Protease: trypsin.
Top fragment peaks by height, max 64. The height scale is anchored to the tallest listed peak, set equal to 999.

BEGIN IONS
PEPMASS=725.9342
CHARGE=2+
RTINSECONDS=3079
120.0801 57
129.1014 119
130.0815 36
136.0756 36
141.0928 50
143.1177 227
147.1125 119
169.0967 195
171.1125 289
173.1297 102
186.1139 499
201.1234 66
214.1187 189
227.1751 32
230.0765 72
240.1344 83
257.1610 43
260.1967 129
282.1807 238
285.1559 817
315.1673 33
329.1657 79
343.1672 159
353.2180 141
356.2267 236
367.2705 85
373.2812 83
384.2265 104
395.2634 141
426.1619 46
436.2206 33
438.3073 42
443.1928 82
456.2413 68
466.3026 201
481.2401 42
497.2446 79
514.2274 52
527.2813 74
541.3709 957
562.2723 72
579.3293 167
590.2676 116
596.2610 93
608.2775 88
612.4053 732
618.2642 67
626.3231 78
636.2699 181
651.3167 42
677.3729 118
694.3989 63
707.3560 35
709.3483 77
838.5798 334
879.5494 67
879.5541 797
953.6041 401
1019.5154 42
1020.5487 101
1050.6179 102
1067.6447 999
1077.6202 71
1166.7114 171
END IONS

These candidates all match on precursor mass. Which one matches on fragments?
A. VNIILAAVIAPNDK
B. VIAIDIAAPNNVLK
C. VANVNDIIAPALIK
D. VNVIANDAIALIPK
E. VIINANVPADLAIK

Answer C: VANVNDIIAPALIK. Matched b and y fragment ions: 2 for A, 2 for B, 12 for C, 3 for D and 2 for E.

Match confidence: 99%
Peak annotations:
129.1014 y1-H2O
143.1177 a2
147.1125 y1
169.0967 AP internal
171.1125 b2
214.1187 NV internal
227.1751 II internal
230.0765 ND internal
240.1344 APA internal
257.1610 a3
260.1967 y2
282.1807 IAP internal
285.1559 b3
353.2180 IAPA internal
356.2267 a4
373.2812 y3
384.2265 b4
395.2634 IIAP internal
481.2401 b5-NH3
541.3709 y5
596.2610 b6-NH3
612.4053 y6
709.3483 b7-NH3
838.5798 y8
953.6041 y9
1050.6179 y10-NH3
1067.6447 y10
1166.7114 y11